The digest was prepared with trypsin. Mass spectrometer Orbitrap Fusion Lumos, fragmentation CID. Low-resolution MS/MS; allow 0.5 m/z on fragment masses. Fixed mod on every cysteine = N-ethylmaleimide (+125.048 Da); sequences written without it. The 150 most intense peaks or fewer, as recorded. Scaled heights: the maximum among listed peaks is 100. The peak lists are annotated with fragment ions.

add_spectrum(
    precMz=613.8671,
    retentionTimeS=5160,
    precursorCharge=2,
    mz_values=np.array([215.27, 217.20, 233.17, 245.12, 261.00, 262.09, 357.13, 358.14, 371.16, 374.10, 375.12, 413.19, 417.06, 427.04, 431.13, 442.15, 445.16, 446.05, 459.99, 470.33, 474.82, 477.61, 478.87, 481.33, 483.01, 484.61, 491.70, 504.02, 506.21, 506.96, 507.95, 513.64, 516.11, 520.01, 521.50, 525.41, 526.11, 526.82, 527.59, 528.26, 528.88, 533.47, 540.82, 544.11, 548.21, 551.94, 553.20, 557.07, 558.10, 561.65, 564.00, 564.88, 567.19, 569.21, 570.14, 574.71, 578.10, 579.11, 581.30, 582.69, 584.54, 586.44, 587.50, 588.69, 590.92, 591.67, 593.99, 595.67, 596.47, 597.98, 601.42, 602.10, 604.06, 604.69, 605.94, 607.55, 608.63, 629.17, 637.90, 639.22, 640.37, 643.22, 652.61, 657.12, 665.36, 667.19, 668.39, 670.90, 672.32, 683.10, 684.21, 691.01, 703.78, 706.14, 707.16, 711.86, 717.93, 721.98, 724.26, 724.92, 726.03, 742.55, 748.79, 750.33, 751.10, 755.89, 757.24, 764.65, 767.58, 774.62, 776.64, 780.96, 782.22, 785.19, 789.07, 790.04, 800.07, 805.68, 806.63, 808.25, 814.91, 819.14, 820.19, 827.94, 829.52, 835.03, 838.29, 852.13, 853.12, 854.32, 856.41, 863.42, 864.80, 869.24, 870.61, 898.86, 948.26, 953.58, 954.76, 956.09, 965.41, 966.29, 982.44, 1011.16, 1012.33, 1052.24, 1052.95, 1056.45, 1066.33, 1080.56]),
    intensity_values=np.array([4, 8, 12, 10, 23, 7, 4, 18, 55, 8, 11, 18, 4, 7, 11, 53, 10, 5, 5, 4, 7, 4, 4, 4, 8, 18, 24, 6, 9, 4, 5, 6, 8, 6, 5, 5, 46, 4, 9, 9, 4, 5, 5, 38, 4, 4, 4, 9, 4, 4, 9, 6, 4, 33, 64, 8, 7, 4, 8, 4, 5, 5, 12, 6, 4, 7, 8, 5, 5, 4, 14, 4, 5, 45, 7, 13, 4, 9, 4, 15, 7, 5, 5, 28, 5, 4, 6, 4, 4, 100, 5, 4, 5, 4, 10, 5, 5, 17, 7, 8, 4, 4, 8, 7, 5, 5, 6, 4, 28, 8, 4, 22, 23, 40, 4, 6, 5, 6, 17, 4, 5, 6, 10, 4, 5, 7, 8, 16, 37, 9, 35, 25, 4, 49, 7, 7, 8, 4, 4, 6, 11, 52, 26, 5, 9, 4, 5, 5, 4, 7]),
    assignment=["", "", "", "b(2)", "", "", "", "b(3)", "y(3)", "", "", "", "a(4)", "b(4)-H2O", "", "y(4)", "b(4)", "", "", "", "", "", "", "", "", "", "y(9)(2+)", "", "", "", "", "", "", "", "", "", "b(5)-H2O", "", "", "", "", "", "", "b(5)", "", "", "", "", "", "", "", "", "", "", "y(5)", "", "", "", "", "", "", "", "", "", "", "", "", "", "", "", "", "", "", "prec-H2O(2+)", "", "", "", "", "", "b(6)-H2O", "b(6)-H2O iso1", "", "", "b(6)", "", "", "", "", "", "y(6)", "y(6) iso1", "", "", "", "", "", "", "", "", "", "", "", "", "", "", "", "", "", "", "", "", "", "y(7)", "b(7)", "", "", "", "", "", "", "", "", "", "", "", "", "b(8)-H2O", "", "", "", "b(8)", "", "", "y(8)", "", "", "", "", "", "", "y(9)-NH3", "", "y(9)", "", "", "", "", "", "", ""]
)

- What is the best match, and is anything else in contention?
  MLLSVLQAPVR (prob. 99%)

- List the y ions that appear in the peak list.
  y3, y4, y5, y6, y7, y8 and y9.

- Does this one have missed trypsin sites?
  No, none.

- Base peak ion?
  At m/z 683.10 the ion is y(6), which denotes the last 6 residues (LQAPVR), charge 1+.

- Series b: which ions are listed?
  b2, b3, b4, b5, b6, b7 and b8.